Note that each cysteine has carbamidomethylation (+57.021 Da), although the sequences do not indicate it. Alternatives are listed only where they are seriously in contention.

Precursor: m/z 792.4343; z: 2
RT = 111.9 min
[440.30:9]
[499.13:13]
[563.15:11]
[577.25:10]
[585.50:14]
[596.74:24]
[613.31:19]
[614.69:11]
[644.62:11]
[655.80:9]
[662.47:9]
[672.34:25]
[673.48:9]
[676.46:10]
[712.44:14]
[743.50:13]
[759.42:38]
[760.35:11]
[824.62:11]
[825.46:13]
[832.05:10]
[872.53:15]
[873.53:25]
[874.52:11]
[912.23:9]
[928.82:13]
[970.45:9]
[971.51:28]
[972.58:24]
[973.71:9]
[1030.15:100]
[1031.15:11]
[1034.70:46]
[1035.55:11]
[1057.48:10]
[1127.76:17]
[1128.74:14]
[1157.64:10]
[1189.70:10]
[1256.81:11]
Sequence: DVLEGVVLSPSLEAR
Confidence in the match: good, 90%
Molecular formula: C69H118N18O24; Theoretical neutral mass: 1582.8566 Da; Share of listed intensity explained: 31%; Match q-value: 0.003; Precursor neutral mass: 1582.854 Da; Peptide ends: one end was not made by the enzyme; Order taken from the database: D1-L3, G5-V6, P10-R15
Fragment assignments:
613.31  b6
672.34  y6
673.48  y6 isotope
712.44  b7
759.42  y7
760.35  y7 isotope
825.46  b8
872.53  y8
971.51  y9
1127.76  y11
1128.74  y11 isotope
1256.81  y12

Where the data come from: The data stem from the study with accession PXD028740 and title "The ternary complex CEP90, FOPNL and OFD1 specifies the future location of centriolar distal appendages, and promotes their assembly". Organism(s): Homo sapiens. Sample details: strain: HEK293 Flp-In T-REx; material: centrosome-nucleus complexes; extract: streptavidin pull-down (BioID). Enzymatic digestion was performed using trypsin. Fragmentation was carried out by CID, with Orbitrap Fusion as the instrument. The fragment scans are low resolution (about ±0.5 m/z).